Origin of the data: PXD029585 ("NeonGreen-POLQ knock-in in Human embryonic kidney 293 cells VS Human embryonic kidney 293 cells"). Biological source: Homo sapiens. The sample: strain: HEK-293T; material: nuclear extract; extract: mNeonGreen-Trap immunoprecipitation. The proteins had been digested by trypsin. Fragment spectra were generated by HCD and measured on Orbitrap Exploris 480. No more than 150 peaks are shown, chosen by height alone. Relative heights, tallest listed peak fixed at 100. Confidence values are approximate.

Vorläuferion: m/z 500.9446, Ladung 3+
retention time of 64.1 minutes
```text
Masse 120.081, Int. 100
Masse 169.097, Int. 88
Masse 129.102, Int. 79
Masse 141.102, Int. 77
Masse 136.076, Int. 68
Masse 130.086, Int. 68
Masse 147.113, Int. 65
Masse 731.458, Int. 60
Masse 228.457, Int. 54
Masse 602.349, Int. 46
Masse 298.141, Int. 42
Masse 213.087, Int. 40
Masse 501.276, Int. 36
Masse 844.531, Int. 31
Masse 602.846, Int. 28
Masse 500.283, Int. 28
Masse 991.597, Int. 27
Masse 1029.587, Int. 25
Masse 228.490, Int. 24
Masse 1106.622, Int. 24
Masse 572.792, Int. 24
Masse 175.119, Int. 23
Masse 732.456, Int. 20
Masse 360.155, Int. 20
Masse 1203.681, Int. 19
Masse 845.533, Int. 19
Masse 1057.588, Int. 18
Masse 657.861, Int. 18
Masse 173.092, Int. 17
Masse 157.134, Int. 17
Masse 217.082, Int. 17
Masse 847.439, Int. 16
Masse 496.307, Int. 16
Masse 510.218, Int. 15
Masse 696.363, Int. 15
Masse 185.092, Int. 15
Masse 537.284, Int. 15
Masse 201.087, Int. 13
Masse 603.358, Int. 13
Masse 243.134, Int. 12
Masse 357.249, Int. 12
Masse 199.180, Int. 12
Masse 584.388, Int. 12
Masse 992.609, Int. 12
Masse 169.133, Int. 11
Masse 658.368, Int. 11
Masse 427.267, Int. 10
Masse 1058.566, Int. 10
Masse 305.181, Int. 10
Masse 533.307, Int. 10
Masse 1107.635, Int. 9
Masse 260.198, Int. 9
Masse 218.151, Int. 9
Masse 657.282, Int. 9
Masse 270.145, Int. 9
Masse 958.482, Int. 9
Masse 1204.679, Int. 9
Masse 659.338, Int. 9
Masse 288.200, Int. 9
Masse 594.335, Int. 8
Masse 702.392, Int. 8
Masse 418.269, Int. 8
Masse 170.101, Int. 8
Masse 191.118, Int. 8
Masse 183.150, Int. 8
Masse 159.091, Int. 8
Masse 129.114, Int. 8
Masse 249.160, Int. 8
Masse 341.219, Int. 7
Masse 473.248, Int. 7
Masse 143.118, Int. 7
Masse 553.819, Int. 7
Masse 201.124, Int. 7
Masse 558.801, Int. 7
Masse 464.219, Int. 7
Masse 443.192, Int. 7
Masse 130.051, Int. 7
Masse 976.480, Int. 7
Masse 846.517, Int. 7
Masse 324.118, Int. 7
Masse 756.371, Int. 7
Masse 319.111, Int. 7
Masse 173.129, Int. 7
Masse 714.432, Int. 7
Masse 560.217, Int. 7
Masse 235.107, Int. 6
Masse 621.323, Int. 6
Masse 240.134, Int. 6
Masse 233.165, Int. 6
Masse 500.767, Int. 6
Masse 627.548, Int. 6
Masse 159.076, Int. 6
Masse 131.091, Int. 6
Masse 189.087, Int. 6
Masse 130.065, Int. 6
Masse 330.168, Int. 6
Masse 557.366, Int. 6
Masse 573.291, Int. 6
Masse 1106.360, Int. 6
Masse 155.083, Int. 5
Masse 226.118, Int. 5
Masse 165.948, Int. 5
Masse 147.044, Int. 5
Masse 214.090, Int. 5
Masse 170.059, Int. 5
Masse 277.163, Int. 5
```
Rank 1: PAEPDFIFRAPIK - 99%
Molecular formula: C72H109N17O18
Calculated monoisotopic mass: 1499.8136 Da
Error: -1.1 ppm
Explained intensity: 61%
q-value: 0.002
Source protein: E3 ubiquitin-protein ligase RNF169 (RNF169, Q8NCN4)
Organism: Homo sapiens
Cleavage: one end was not made by the enzyme
Order taken from the database: none
Ions assigned: 120.08 [imm(F)] | 169.10 [b2] | 129.10 [y1-H2O] | 141.10 [a2] | 130.09 [y1-NH3] | 147.11 [y1] | 731.46 [y6] | 602.35 [y10(2+)] | 298.14 [b3] | 213.09 [internal-PD] | 844.53 [y7] | 602.85 [y10(2+) M+1] | 991.60 [y8] | 1106.62 [y9] | 572.79 [b10(2+)] | 732.46 [y6 M+1] | 360.16 [internal-PDF] | 1203.68 [y10] | 845.53 [y7 M+1] | 657.86 [y11-H2O(2+)] | 173.09 [internal-AE-CO] | 496.31 [y8(2+)] | 510.22 [b5] | 185.09 [internal-PD-CO] | 537.28 [b9(2+)] | 201.09 [internal-AE] | 357.25 [y3] | 584.39 [y5] | 658.37 [y11-H2O(2+) M+1] | 1107.64 [y9 M+1] | 260.20 [y2] | 657.28 [b6] | 270.15 [a3] | 1204.68 [y10 M+1] | 702.39 [y12(2+)] | 170.10 [b2 M+1] | 129.11 [imm(R)] | 553.82 [y9(2+)] | 714.43 [y6-NH3] | 621.32 [b11(2+)] | 131.09 [y1-NH3 M+1] | 573.29 [b10(2+) M+1] | 214.09 [internal-PD M+1]